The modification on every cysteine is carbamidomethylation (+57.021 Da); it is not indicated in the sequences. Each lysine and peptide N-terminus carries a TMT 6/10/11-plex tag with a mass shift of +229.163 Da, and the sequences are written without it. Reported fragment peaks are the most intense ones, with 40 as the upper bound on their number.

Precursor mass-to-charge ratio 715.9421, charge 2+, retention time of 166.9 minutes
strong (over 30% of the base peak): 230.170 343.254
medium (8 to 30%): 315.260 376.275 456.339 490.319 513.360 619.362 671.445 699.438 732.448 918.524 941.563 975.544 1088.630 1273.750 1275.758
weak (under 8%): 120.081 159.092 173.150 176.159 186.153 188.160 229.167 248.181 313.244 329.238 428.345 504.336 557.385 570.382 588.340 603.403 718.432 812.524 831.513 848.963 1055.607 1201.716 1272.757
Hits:
  LLGWIQ[Deamidated]NK (confidence 0.99)
Calculated mass: 1429.8699 Da
Backbone bonds with an ion: 7 of 7
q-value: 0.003
Ions assigned: 230.170 [tag ion] | 343.254 [b1] | 315.260 [a1] | 490.319 [y2] | 699.438 [b4] | 376.275 [y1] | 619.362 [y3] | 513.360 [b3] | 456.339 [b2] | 975.544 [y6] | 1088.630 [y7] | 671.445 [a4] | 732.448 [y4] | 941.563 [b6] | 918.524 [y5] | 812.524 [b5] | 159.092 [immonium W] | 428.345 [a2] | 1055.607 [b7]

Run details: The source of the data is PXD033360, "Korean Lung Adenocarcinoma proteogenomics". The sample was taken from Homo sapiens. Conditions of this sample: material: lung tissue; clinical group: never-smoker lung adenocarcinoma without EGFR or ALK alteration; extract: tryptic peptides, high-pH reversed-phase fraction, global proteome; fraction: 2. Digestion of the proteins employed trypsin. Spectra from Q Exactive, fragmentation method HCD.